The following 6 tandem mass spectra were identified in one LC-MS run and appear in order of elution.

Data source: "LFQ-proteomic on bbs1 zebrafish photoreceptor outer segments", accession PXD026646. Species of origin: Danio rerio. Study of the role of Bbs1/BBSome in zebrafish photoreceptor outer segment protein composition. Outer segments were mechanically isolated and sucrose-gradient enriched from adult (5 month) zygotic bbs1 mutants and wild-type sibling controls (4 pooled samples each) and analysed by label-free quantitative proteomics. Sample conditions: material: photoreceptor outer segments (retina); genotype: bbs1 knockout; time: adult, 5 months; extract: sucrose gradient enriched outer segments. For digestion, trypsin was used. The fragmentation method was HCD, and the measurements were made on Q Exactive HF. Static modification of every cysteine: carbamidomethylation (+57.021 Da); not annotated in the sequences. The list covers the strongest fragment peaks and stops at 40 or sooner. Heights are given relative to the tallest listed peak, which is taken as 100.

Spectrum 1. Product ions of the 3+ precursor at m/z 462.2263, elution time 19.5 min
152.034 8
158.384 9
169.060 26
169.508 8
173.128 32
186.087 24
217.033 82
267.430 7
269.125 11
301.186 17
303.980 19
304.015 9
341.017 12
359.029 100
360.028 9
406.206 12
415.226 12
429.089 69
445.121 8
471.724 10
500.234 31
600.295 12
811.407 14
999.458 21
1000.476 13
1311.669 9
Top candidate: GQTVGMGTTHNPGK [probable, 90%]
Explained peaks:
b(2)-17	169.060
b(2)	186.087
b(3)-18	269.125
y(3)	301.186
y(8)^2	406.206
y(4)	415.226
y(9)^2	471.724
y(10)^2	500.234
y(12)^2	600.295
y(8)	811.407
y(10)	999.458

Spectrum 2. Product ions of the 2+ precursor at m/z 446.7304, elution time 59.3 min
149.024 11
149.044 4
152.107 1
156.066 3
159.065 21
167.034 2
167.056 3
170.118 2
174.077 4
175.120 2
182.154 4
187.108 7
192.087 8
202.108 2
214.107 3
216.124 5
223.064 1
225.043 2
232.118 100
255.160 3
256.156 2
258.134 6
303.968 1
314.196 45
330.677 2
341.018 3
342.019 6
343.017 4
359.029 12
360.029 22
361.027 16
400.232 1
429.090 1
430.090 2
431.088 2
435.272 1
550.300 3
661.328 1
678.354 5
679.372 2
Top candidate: DVQDIFR [probable, 90%]
Explained peaks:
y(1)	175.120
a(2)	187.108
y(5)-18^2	330.677
y(3)	435.272
y(4)	550.300
y(5)-17	661.328
y(5)	678.354

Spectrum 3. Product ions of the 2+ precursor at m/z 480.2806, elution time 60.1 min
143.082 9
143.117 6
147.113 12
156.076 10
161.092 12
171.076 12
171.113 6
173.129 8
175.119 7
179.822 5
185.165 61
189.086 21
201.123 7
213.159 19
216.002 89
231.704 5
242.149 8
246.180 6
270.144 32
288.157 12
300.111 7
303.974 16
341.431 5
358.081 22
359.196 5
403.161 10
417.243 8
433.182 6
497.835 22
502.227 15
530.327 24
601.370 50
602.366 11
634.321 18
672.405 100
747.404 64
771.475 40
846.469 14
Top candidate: STVAALLER [secure, 99%]
Explained peaks:
internal AA	143.082
internal VA-28	143.117
a(2)	161.092
b(2)-18	171.076
internal VA	171.113
internal TV-28	173.129
y(1)	175.119
b(2)	189.086
internal TV	201.123
internal VAA	242.149
b(3)-18	270.144
b(3)	288.157
b(4)	359.196
y(3)	417.243
y(4)	530.327
y(5)	601.370
y(6)	672.405
y(7)	771.475

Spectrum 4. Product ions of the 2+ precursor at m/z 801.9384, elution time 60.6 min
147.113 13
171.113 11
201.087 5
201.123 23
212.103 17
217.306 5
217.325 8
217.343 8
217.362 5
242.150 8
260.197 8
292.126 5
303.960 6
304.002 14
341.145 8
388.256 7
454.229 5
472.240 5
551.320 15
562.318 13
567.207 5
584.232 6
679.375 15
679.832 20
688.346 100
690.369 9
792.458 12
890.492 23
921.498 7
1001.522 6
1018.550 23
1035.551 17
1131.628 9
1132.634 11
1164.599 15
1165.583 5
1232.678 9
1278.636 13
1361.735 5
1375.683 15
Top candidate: VAAETLQSLQGSTGLK [secure, 99%]
Explained peaks:
y(1)	147.113
b(2)	171.113
b(3)	242.150
y(2)	260.197
b(5)-18	454.229
b(5)	472.240
y(6)	562.318
y(7)	690.369
y(9)	890.492
y(10)-17	1001.522
y(10)	1018.550
y(11)	1131.628
y(11)+i	1132.634
y(12)	1232.678
y(13)	1361.735

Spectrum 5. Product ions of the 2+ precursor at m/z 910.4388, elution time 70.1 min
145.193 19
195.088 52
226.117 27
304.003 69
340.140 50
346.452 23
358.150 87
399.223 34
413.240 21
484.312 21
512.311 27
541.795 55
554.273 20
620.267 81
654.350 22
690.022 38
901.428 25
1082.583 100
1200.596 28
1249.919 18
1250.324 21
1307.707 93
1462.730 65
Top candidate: HGYPVIATDVFPESCK [probable, 90%]
Explained peaks:
b(2)	195.088
b(3)-18	340.140
b(3)	358.150
b(5)	554.273
y(5)	620.267
prec-18^2	901.428
b(11)	1200.596
y(13)	1462.730

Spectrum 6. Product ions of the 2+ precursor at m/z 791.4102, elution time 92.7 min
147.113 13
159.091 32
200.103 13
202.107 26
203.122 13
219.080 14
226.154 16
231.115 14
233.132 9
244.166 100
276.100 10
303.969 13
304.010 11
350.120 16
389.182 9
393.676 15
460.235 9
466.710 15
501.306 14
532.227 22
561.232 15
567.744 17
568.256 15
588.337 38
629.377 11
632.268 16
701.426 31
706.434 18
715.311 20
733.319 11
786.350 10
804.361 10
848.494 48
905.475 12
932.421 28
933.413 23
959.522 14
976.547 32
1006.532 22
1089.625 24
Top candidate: MVMTLTFEGVQAVR [probable, 90%]
Explained peaks:
a(2)	203.122
b(2)	231.115
y(6)	629.377
y(8)	905.475
y(9)	1006.532
Likely also present: VAM(ox)QDATAQMAM(ox)LQFISSGLPK [z=3] - y(1) 147.113, y(2) 244.166, y(5) 501.306, b(5) 561.232, y(6) 588.337, b(6) 632.268, b(7) 733.319, b(8) 804.361, y(8) 848.494, y(9) 976.547, y(10) 1089.625